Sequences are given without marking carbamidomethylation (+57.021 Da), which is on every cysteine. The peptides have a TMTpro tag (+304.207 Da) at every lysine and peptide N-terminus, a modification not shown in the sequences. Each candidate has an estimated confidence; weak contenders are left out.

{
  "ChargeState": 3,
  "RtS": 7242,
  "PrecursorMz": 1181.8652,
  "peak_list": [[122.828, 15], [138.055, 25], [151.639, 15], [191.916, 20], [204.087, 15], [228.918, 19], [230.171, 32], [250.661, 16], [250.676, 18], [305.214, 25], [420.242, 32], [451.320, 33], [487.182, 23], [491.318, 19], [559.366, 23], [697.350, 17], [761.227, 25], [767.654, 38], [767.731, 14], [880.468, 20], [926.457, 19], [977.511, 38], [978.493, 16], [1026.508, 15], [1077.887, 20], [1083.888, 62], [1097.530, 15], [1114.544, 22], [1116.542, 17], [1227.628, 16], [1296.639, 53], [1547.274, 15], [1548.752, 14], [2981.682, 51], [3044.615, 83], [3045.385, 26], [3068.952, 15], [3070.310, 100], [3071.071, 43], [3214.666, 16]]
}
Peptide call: DYNASASTIS(ph)PPS(ph)S(ph)MEEDKFSK
How sure: about even
Other contenders: DYNASASTIS(ph)PPS(ph)SMEEDKFS(ph)K - less likely; DYNASASTIS(ph)PPSS(ph)MEEDKFS(ph)K - less likely
Identified fragments for the leading candidate: {"y1": 451.320, "y4++": 559.366, "b1": 420.242, "b3": 697.350, "b6": 926.457, "b8": 1114.544, "b9": 1227.628, "y12-H3PO4++": 1026.508, "b10-H3PO4": 1296.639, "tag ion": 305.214}

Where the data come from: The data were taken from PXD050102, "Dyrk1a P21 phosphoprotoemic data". The biological material was derived from Mus musculus. The enzyme used for digestion was trypsin. Which instrument and fragmentation? Orbitrap Fusion and HCD.